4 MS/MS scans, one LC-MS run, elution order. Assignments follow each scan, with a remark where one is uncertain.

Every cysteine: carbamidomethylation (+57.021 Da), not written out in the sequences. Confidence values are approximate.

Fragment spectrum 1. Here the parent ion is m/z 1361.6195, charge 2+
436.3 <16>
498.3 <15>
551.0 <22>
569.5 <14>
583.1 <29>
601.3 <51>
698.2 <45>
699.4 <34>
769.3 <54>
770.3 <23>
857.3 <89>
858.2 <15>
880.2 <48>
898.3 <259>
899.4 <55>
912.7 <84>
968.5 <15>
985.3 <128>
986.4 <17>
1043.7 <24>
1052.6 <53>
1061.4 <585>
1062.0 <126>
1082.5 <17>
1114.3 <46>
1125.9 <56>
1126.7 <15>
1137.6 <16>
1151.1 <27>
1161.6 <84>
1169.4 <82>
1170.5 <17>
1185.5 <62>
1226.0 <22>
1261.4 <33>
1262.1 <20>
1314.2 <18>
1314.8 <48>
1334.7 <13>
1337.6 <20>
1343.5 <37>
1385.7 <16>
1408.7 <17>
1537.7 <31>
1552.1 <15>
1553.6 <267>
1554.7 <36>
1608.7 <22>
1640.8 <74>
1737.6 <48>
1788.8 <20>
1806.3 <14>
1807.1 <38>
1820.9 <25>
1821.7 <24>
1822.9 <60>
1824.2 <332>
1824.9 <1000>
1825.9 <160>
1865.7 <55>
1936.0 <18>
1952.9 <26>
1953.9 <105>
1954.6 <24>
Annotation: 857.3 -> y9, 985.3 -> y11 +GA, 1114.3 -> y12 +E, 1185.5 -> y13 +A, 1553.6 -> y17, 1640.8 -> y18 +S, 1824.9 -> y20 +PS, 912.7 -> y20(2+), 1953.9 -> y21 +E, 1061.4 -> y23(2+) +PA, 1125.9 -> y24(2+) +E, 1161.6 -> y25(2+) +A, 1226.0 -> y26(2+) +E, 1261.4 -> y27(2+) +A, 601.3 -> b6, 698.2 -> b7 +P, 769.3 -> b8 +A, 898.3 -> b9 +E, 1169.4 -> b12 +PSS, 1337.6 -> b14 +PA, 1537.7 -> b16 +AE, 1608.7 -> b17 +A, 1737.6 -> b18 +E, 1865.7 -> b20 +GA, 1952.9 -> b21 +S, 1052.6 -> y23-H2O(2+), 583.1 -> b6-H2O, 880.2 -> b9-H2O, 858.2 -> y9 M+1, 899.4 -> b9 M+1, 986.4 -> y11 M+1, 1170.5 -> b12 M+1, 1554.7 -> y17 M+1, 1825.9 -> y20 M+1
Possible identities:
1) EAAEAEPAEPSSPAAEAEGASASSTSSPK(+6.02), 99%
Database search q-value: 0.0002 | Source protein: Myristoylated alanine-rich C-kinase substrate (Marcks, P26645) | Organism: Mus musculus | Order taken from the database: E1-A2, P10-S11, P13-A14, A15-E16, G19-A20, A22-K29

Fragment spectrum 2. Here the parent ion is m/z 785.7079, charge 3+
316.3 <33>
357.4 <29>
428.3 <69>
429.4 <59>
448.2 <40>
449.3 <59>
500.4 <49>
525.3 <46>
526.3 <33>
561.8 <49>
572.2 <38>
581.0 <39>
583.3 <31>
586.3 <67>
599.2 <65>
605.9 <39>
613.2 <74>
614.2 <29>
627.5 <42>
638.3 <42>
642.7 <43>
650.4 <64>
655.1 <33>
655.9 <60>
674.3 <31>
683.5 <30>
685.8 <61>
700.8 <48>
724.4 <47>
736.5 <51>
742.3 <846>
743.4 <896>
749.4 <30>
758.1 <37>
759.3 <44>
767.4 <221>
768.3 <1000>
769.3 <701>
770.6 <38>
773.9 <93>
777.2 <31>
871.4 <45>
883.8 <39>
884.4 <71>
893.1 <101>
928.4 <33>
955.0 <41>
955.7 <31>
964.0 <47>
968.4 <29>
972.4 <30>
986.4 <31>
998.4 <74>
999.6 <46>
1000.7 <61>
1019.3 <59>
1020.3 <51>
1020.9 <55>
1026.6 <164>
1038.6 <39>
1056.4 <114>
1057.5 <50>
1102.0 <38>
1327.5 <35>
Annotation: 316.3 -> y2 +YK(+6.02), 500.4 -> y4 +AL, 955.7 -> y9, 685.8 -> y13(2+), 736.5 -> y14(2+) +T, 884.4 -> b8, 893.1 -> b17(2+), 928.4 -> b18(2+) +A, 1102.0 -> b21(2+) +ALY, 638.3 -> b6-H2O, 968.4 -> b9-NH3, 743.4 -> a7, 1056.4 -> b10 or y10
Possible identities:
1) EGNPEEDITADQTNAQAAALYK(+6.02), 90%
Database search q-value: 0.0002 | Source protein: Macrophage-capping protein (Capg, Q99LB4) | Organism: Mus musculus | Order taken from the database: E1-I8, A10-T13, N14-A17, A19-L20

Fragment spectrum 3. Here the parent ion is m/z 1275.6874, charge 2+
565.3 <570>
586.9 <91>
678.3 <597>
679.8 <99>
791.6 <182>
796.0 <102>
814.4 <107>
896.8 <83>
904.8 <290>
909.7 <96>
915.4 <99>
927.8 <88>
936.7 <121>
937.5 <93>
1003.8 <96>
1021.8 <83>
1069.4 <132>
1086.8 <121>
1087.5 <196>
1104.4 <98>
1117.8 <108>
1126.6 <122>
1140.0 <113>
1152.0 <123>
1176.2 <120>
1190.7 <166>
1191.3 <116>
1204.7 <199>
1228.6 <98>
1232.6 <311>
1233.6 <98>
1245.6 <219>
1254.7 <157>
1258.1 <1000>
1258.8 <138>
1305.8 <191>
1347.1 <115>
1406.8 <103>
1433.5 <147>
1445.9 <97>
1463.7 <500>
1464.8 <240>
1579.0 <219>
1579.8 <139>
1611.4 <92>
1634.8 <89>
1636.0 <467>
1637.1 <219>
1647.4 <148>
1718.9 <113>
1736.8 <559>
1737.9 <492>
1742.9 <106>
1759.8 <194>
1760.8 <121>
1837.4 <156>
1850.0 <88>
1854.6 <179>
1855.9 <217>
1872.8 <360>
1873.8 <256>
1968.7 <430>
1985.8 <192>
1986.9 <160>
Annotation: 565.3 -> y5, 678.3 -> y6 +I, 791.6 -> y7 +I, 904.8 -> y8 +L, 1003.8 -> y9 +V, 1117.8 -> y10 +N, 1204.7 -> y11 +S, 1305.8 -> y12 +T, 1406.8 -> y13 +T, 1463.7 -> y14 +G, 1579.0 -> y15 +D, 1636.0 -> y16 +G, 1736.8 -> y17 +T, 1850.0 -> y18 +I, 1140.0 -> y22(2+), 1190.7 -> y23(2+) +T, 814.4 -> b8, 915.4 -> b9 +T, 1087.5 -> b11 +GD, 1245.6 -> b13 +GT, 1433.5 -> b15 +TS, 1759.8 -> b18 +NVL, 1872.8 -> b19 +I, 1985.8 -> b20 +I, 1445.9 -> y14-H2O, 1718.9 -> y17-H2O, 1069.4 -> b11-H2O, 1228.6 -> b13-NH3, 1742.9 -> b18-NH3, 1855.9 -> b19-NH3, 1464.8 -> y14 M+1, 1637.1 -> y16 M+1, 1737.9 -> y17 M+1, 1760.8 -> b18 M+1, 1873.8 -> b19 M+1, 1986.9 -> b20 M+1
Possible identities:
1) VATAQDDITGDGTTSNVLIIGELLK(+6.02), 99%
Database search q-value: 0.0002 | Source protein: T-complex protein 1 subunit zeta (Cct6a, P80317) | Organism: Mus musculus | Order taken from the database: V1-A2, A4-D7, G21-K25

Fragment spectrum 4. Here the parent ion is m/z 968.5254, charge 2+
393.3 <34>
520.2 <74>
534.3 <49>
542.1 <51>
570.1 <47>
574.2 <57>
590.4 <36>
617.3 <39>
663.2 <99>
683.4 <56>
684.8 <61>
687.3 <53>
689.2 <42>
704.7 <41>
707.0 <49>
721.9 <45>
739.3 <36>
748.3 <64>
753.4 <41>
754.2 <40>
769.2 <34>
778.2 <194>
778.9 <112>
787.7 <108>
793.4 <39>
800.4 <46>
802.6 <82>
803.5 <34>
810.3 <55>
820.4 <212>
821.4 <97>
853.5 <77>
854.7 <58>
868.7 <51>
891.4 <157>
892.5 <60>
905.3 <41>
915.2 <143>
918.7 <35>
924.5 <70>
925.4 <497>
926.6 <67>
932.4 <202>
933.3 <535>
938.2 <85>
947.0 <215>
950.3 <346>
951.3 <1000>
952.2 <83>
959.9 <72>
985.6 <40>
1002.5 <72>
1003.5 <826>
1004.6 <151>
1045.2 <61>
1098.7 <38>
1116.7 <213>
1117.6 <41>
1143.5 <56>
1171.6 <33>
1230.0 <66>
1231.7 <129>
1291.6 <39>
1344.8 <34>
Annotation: 520.2 -> y4, 793.4 -> y7 +GTD, 1003.5 -> y9 +PL, 1116.7 -> y10 +L, 820.4 -> b7, 933.3 -> b8 +L, 1143.5 -> b10 +PL, 617.3 -> y5-H2O, 689.2 -> b6-H2O, 1002.5 -> a9, 821.4 -> b7 M+1, 1004.6 -> y9 M+1, 1117.6 -> y10 M+1
Possible identities:
1) DSYIEVLLPLGTDPELR(+6.02), 75%

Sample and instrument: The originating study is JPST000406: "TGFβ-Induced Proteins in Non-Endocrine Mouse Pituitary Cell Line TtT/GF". The sample was prepared from Mus musculus. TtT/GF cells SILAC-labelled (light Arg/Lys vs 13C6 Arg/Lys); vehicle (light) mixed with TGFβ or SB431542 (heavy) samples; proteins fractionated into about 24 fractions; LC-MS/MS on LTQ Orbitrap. The sample: strain: TtT/GF; material: cultured cells; silac mix: vehicle (light) and SB431542 TGFβ receptor I inhibitor (heavy); fraction: fraction 1. Digestion of the proteins employed trypsin. Recorded on LTQ Orbitrap. Fragment m/z values are accurate only to about 0.5.